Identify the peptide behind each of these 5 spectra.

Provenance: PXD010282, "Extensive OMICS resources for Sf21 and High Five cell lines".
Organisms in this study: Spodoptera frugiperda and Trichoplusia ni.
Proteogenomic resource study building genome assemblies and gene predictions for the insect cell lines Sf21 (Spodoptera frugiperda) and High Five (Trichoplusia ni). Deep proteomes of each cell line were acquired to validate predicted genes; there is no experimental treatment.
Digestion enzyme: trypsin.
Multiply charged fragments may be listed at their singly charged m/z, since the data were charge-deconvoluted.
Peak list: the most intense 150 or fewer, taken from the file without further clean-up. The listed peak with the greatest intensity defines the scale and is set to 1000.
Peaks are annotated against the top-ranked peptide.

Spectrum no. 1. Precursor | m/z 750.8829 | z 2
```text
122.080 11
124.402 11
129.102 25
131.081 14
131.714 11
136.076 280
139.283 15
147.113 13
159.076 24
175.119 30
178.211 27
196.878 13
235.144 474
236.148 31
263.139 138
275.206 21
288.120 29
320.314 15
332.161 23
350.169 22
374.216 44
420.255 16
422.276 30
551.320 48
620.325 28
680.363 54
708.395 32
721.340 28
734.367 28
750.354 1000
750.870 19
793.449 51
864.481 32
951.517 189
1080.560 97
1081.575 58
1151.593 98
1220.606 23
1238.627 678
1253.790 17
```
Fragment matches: 147.113 [y1 +K], 275.206 [y2 +K], 422.276 [y3 +F], 551.320 [y4 +E], 680.363 [y5 +E], 793.449 [y6 +L], 864.481 [y7 +A], 951.517 [y8 +S], 1080.560 [y9 +E], 1151.593 [y10 +A], 1238.627 [y11 +S], 263.139 [b2 +YV], 350.169 [b3 +S], 129.102 [y1-H2O], 1220.606 [y11-H2O], 332.161 [b3-H2O], 235.144 [a2], 131.081 [int SA-CO], 159.076 [int SA], 288.120 [int SAE], 136.076 [immonium Y], 236.148 [a2 13C]
Assignment: YVSAESALEEFKK (almost certain)
Precursor error: +0.3 ppm
Intensity explained: 63%

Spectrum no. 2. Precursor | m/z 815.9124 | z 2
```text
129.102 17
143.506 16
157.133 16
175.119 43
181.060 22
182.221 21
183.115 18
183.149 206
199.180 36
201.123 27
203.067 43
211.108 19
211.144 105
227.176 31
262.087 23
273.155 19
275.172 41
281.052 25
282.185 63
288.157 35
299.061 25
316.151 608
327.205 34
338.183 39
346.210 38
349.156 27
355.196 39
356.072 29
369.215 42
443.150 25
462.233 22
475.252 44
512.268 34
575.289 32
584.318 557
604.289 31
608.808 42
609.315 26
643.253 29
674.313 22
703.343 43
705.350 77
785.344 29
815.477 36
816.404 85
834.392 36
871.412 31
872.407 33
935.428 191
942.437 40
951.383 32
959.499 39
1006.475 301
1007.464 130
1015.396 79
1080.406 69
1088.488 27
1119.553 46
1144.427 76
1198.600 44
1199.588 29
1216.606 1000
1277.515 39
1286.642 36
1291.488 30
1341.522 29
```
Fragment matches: 275.172 [y2 +QK], 346.210 [y3 +A], 475.252 [y4 +E], 604.289 [y5 +E], 705.350 [y6 +T], 834.392 [y7 +E], 935.428 [y8 +T], 1006.475 [y9 +A], 1119.553 [y10 +I], 1216.606 [y11 +P], 608.808 [y11^2], 203.067 [b2 +SD], 316.151 [b3 +L], 512.268 [b5 +VP], 129.102 [y1-H2O], 1198.600 [y11-H2O], 1199.588 [y11-NH3], 288.157 [a3], 183.149 [int PI-CO], 211.144 [int PI], 609.315 [y11^2 13C]
Assignment: SDLVPIATETEEAQK (almost certain)
Precursor error: +0.3 ppm
Intensity explained: 58%
Organism: Trichoplusia ni

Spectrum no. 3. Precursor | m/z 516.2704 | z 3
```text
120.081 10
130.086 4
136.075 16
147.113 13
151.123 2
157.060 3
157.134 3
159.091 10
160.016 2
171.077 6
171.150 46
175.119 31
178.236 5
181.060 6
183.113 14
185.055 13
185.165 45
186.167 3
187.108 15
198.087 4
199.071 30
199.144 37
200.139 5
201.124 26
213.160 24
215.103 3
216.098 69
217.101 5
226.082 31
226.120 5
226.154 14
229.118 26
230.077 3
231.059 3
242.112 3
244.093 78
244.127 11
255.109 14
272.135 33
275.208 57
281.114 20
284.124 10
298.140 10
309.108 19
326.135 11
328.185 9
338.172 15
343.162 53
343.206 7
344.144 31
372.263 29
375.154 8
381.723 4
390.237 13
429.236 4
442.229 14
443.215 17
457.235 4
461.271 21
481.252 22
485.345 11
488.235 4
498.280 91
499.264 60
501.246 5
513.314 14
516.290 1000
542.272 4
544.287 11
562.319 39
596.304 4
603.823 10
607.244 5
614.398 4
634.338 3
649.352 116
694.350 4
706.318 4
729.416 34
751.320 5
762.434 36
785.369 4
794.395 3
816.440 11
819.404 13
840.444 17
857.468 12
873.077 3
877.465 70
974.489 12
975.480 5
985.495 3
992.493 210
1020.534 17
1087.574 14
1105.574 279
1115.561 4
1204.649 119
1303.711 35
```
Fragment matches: 147.113 [y1 +K], 275.208 [y2 +K], 390.237 [y3 +D], 461.271 [y4 +A], 562.319 [y5 +T], 649.352 [y6 +S], 762.434 [y7 +L], 381.723 [y7^2], 877.465 [y8 +D], 992.493 [y9 +D], 1105.574 [y10 +L], 1204.649 [y11 +V], 1303.711 [y12 +V], 244.093 [b2 +NE], 343.162 [b3 +V], 442.229 [b4 +V], 785.369 [b7 +LDD], 985.495 [b9 +LS], 130.086 [y1-NH3], 187.108 [y3-NH3^2], 974.489 [y9-H2O], 488.235 [y9-NH3^2], 1087.574 [y10-H2O], 544.287 [y10-H2O^2], 226.082 [b2-H2O], 326.135 [b3-NH3], 216.098 [a2], 171.150 [int VV-CO], 183.113 [int LS-H2O], 185.165 [int VL-CO], 199.144 [int VV], 201.124 [int LS], 213.160 [int VL], 229.118 [int EV], 231.059 [int DD], 328.185 [int EVV], 344.144 [int LDD], 375.154 [int STAD], 443.215 [int VLDD], 186.167 [int VL-CO 13C], 217.101 [a2 13C]
Assignment: NEVVLDDLSTADKK (almost certain)
Precursor error: +0.5 ppm
Intensity explained: 49%

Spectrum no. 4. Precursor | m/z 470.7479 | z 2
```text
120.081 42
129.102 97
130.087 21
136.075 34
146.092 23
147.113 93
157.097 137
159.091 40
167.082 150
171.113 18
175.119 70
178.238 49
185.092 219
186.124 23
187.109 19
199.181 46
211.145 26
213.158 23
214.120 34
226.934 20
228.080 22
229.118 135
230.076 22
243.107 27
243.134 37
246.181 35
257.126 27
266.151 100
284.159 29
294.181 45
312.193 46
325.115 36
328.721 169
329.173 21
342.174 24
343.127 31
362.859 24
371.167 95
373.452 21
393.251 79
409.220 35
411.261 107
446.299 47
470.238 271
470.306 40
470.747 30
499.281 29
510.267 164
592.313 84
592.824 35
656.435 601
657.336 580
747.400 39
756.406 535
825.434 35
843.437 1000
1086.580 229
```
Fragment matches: 175.119 [y1 +R], 409.220 [y3 +FS], 510.267 [y4 +T], 657.336 [y5 +F], 329.173 [y5^2], 756.406 [y6 +V], 843.437 [y7 +S], 185.092 [b2 +PS], 284.159 [b3 +V], 825.434 [y7-H2O], 167.082 [b2-H2O], 266.151 [b3-H2O], 157.097 [a2], 470.747 [p^2], 187.109 [int SV], 120.081 [immonium F]
Assignment: PSVFTFSR (almost certain)
Precursor error: -0.2 ppm
Intensity explained: 52%
Organism: Trichoplusia ni

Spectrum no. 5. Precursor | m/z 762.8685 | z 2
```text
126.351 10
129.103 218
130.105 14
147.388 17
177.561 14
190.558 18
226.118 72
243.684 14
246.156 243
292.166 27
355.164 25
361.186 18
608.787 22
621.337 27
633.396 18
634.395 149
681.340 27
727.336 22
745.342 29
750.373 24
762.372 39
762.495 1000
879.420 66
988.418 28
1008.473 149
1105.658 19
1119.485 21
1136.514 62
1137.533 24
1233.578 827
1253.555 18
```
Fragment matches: 246.156 [y2 +AR], 361.186 [y3 +D], 621.337 [y5 +FL], 750.373 [y6 +E], 879.420 [y7 +E], 1008.473 [y8 +E], 1136.514 [y9 +Q], 1233.578 [y10 +P], 681.340 [y11^2 +K], 292.166 [b2 +YK], 1119.485 [y9-NH3], 608.787 [y10-NH3^2], 226.118 [int PQ], 355.164 [int PQE]
Assignment: YKPQEEEFLDAR (almost certain)
Precursor error: -2.1 ppm
Intensity explained: 49%
Organism: Trichoplusia ni